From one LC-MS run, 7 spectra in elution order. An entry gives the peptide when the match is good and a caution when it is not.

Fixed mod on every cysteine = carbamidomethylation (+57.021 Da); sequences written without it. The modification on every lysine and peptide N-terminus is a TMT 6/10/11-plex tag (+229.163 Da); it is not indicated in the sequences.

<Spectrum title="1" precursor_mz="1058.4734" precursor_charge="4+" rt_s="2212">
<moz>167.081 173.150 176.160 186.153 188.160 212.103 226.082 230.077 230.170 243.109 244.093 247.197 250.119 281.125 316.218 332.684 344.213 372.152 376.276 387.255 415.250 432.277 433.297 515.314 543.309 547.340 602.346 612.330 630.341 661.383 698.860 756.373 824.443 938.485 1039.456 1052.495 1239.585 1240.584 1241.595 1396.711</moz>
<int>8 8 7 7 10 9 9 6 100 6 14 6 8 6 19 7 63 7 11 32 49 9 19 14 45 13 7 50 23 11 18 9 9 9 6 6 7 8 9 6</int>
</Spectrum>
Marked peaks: int. PN = 212.103, int. ND = 230.077, whole tag = 230.170, int. QN = 243.109, int. DQ = 244.093, a1 = 316.218, b1 = 344.213, int. QNE = 372.152, y1 = 376.276, a2 = 387.255, b2 = 415.250, y2 = 433.297, a3 = 515.314, b3 = 543.309, y3 = 547.340, b4-H3PO4 = 612.330, y4 = 661.383, y10^2 = 698.860, y11^2 = 756.373, y5 = 824.443, y6 = 938.485, b8-H3PO4 = 1052.495, y10 = 1396.711
Assignment: NAQS[Phospho]PNNDNDQNEVVGANEREDDSTNRNYNNGK
Assignment confidence: probable, 90%
Could also be: none
Backbone bonds with an ion: 11 of 32

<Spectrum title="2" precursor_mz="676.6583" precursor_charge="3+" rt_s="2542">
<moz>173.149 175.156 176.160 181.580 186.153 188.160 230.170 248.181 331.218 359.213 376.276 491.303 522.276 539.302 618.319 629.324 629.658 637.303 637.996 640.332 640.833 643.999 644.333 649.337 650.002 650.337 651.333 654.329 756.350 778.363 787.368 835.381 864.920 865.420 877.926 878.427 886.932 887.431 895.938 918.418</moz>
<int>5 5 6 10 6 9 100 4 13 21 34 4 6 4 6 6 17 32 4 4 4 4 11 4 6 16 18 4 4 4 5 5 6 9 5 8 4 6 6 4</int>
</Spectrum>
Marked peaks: whole tag = 230.170, a1 = 331.218, b1 = 359.213, y1 = 376.276, y2 = 491.303, b2 = 522.276, b5-H3PO4^2 = 539.302, b3 = 637.303, b7-H3PO4^2 = 640.332, b7-H3PO4^2 13C = 640.833, precursor-H3PO4^3 = 643.999, y3 = 651.333, y9^2 = 835.381
Assignment: EYDKT[Phospho]SDCDK
Assignment confidence: likely, 75%
Could also be: EYDKTS[Phospho]DCDK [unlikely, 25%]

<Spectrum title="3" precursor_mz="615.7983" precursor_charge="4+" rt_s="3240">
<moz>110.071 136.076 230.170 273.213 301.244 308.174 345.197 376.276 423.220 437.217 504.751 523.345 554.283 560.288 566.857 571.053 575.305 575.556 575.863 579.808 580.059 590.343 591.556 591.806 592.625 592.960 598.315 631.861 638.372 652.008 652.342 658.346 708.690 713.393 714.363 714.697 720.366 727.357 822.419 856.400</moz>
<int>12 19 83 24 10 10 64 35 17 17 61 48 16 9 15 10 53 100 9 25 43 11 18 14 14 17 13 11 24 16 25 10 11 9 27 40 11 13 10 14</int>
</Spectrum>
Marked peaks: imm Y = 136.076, whole tag = 230.170, b3^2 = 308.174, b1 = 345.197, y1 = 376.276, b5^2 = 437.217, y2 = 523.345, y6-H3PO4^2 = 590.343, b3-NH3 = 598.315, y3 = 638.372, b4-NH3 = 727.357, y5-H3PO4 = 822.419, b5-NH3 = 856.400
Assignment: DNREEYM[Oxidation]KS[Phospho]DDFK
Assignment confidence: probable, 95%
Could also be: none
Backbone bonds with an ion: 6 of 12

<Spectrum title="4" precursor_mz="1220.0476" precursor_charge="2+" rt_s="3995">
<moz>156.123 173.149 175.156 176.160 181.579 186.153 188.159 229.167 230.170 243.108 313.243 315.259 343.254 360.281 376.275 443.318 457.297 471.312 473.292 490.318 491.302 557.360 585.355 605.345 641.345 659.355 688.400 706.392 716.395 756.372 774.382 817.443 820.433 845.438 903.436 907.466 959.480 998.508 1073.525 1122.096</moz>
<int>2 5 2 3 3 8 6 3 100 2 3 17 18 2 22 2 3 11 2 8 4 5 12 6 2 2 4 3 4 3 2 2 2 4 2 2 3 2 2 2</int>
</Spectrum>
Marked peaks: whole tag = 230.170, int. QN = 243.108, a1 = 315.259, b1 = 343.254, y1 = 376.275, a2 = 443.318, b2 = 471.312, y2-H2O = 473.292, y2 = 491.302, a3 = 557.360, b3 = 585.355, y3 = 605.345, a4 = 688.400, y4 = 706.392, b4 = 716.395, a5 = 817.443, y5 = 820.433, b5 = 845.438, y6 = 907.466, b6 = 959.480, b7 = 1073.525
Assignment: IQNMENNYS[Phospho]ESNTNDK
Assignment confidence: possible, 50%
Could also be: IQNMENNY[Phospho]SESNTNDK [possible, 45%]

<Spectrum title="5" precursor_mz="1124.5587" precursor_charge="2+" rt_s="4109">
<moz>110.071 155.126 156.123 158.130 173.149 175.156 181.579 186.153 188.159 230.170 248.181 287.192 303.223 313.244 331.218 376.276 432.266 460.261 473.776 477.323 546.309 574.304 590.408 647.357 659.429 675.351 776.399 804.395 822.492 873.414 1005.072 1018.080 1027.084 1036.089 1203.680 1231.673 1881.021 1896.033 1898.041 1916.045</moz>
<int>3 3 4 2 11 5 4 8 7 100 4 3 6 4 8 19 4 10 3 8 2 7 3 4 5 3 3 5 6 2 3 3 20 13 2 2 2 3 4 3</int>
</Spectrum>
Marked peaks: whole tag = 230.170, a1 = 303.223, b1 = 331.218, y1 = 376.276, a2 = 432.266, b2 = 460.261, y2 = 477.323, a3 = 546.309, b3 = 574.304, y3 = 590.408, a4 = 647.357, y4-H3PO4 = 659.429, b4 = 675.351, a5 = 776.399, b5 = 804.395, y5-H3PO4 = 822.492, b6-H3PO4 = 873.414
Assignment: TENTES[Phospho]KYS[Phospho]LTK
Assignment confidence: confident, 98%
Could also be: none
Backbone bonds with an ion: 8 of 11

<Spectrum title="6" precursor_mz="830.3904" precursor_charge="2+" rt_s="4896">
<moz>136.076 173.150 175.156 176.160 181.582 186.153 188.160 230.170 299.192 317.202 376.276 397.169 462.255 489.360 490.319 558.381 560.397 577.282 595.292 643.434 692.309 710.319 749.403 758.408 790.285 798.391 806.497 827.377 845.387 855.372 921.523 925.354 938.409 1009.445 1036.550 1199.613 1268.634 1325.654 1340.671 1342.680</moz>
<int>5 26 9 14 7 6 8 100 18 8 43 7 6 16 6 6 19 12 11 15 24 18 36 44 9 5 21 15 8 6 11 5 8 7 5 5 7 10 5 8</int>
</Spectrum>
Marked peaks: imm Y = 136.076, whole tag = 230.170, y1 = 376.276, b1 = 397.169, b2-H3PO4 = 462.255, y2 = 489.360, y3 = 560.397, b3-H3PO4 = 577.282, y4-CH4SO = 643.434, b4-H3PO4 = 692.309, b4 = 790.285, precursor-CH4SO^2 = 798.391, y5-CH4SO = 806.497, b5-H3PO4 = 855.372, y6-CH4SO = 921.523, y7-CH4SO = 1036.550, y8-CH4SO = 1199.613
Assignment: S[Phospho]YDDYM[Oxidation]ALK
Assignment confidence: confident, 99%
Could also be: none
Backbone bonds with an ion: 5 of 8

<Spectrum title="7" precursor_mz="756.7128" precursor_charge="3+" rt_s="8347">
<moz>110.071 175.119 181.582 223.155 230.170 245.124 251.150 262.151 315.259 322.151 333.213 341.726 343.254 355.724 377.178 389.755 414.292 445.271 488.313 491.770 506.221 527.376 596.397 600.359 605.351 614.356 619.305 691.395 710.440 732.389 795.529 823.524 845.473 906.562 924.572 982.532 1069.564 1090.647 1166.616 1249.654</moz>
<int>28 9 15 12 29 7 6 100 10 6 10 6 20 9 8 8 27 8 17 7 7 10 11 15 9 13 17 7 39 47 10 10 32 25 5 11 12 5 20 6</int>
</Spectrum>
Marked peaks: imm H = 110.071, y1 = 175.119, int. HI-CO = 223.155, whole tag = 230.170, y2-NH3 = 245.124, int. HI = 251.150, y2 = 262.151, a1 = 315.259, int. PSH = 322.151, b1 = 343.254, y3 = 377.178, b2 = 414.292, y8^2 = 491.770, y4 = 506.221, b3 = 527.376, b4-H3PO4 = 596.397, y5 = 619.305, b5-H3PO4 = 710.440, y6 = 732.389, b6-H3PO4 = 823.524, y7 = 845.473, y8 = 982.532, y9 = 1069.564, y10 = 1166.616, y11-H3PO4 = 1249.654
Assignment: IAIS[Phospho]NIT[Phospho]PSHILLEDSR
Assignment confidence: confident, 98%
Could also be: none
Backbone bonds with an ion: 13 of 16

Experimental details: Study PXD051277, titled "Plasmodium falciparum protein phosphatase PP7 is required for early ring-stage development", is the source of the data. The material is from Plasmodium falciparum 3D7. Protein cleavage by trypsin. Fragmentation: HCD; instrument: Orbitrap Eclipse.